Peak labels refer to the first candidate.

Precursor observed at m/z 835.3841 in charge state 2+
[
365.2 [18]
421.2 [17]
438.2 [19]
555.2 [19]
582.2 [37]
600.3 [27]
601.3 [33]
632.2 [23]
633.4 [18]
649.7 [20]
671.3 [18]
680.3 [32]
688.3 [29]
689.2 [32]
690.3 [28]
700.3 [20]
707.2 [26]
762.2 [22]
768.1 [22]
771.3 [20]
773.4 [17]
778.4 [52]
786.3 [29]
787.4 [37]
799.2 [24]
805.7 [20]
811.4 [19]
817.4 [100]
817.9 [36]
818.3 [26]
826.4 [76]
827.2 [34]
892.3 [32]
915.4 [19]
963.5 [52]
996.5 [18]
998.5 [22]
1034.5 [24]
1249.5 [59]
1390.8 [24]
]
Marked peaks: p-H2O 2+ (826.4) | y13 (1249.5) | y10 (963.5) | y8 (778.4) | b8 (892.3) | b6-H2O or y14 2+ (689.2) | b6 (707.2) | y11 (1034.5) | b3 (421.2)
Best hit: YEQTNANAGSTLSADK, 90%
Molecular formula: C68H108N20O29; Matched intensity: 31%; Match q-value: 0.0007; Source protein: histidine kinase (AB1Y20_014528, A0AB34IDC3); Protein positions: 594-609; Measured neutral mass: 1668.754 Da; Order not shown by the fragments: Y1-Q3, T4-N5, N7-A8, G9-K16

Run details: Origin (species): Prymnesium parvum. Conditions of this sample: strain: 12B1; material: lyophilized cell pellet; extract: tryptic peptides (urea/SDS lysate). The protein sample was treated with trypsin for digestion. Measured on Orbitrap Fusion (CID). Expect fragment mass errors of up to 0.5 m/z.